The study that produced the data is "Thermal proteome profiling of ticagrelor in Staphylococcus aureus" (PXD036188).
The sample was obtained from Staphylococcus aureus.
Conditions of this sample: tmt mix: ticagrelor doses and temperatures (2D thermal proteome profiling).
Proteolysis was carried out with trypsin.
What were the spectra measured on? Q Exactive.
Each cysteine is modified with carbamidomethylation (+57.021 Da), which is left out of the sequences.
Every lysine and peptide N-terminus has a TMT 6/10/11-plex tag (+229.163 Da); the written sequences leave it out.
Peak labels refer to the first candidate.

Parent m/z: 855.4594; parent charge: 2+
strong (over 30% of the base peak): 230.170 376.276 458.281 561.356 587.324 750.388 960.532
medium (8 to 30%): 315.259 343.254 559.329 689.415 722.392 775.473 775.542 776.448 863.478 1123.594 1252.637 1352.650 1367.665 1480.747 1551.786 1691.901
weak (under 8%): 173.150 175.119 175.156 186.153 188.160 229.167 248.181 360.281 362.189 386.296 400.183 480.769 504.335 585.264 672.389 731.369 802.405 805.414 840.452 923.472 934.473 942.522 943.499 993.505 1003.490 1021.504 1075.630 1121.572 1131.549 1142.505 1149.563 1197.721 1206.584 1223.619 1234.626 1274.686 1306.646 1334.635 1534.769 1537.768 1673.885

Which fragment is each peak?
y1 +K (376.276), y2 +Q (504.335), y3 +G (561.356), y4 +Q (689.415), y5 +S (776.448), y6 +S (863.478), y7 +P (960.532), y7 2+ (480.769), y8 +Y (1123.594), y9 +E (1252.637), y10 +D (1367.665), b1 +I (343.254), b2 +D (458.281), b3 +E (587.324), b4 +Y (750.388), b6 +PS (934.473), b7 +S (1021.504), b8 +Q (1149.563), b9 +G (1206.584), b10 +Q (1334.635), y4-NH3 (672.389), y7-H2O (942.522), y7-NH3 (943.499), y9-H2O (1234.626), b7-H2O (1003.490), b8-H2O (1131.549), a1 (315.259), a3 (559.329), a4 (722.392), a7 (993.505), a8 (1121.572), a10 (1306.646), int(PSSQ) (400.183), int(PSSQGQ) (585.264), cleaved tag (230.170)

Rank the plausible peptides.
IDEYPSSQGQK
Confidence: secure